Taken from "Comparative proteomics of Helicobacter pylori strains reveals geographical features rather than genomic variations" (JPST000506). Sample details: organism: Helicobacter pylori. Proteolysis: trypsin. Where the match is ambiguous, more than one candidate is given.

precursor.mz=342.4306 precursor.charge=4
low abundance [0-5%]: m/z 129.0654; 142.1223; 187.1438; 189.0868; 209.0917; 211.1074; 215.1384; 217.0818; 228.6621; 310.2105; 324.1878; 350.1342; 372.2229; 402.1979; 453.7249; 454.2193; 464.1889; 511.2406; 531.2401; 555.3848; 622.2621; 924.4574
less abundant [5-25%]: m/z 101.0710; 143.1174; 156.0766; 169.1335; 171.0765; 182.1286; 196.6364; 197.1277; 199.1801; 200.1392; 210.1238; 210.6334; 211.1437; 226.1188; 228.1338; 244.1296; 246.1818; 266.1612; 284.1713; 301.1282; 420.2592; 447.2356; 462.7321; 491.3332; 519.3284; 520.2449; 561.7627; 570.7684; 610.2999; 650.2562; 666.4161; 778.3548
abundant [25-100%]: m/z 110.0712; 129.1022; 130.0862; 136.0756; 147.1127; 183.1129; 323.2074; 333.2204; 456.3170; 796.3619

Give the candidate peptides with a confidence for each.
IITDKGEYYHK
P(correct): 0.99

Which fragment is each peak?
y1 147.1127, y2 284.1713, y3 447.2356, y4 610.2999, y6 796.3619, y7 924.4574, y7(2+) 462.7321, y8(2+) 520.2449, y9(2+) 570.7684, y1-H2O 129.1022, y1-NH3 130.0862, y2-H2O 266.1612, y6-H2O 778.3548, y7-H2O(2+) 453.7249, y7-NH3(2+) 454.2193, y8-H2O(2+) 511.2406, y9-H2O(2+) 561.7627, b3-H2O 310.2105, a2 199.1801, internal GEY 350.1342, internal TDKG 402.1979, internal YYH 464.1889, imm(H) 110.0712, imm(Y) 136.0756

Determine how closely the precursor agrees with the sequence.
The calculated m/z comes out at 342.4305, for an error of +0.3 ppm.

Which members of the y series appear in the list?
y1, y2, y3, y4, y6, y7, y8 and y9.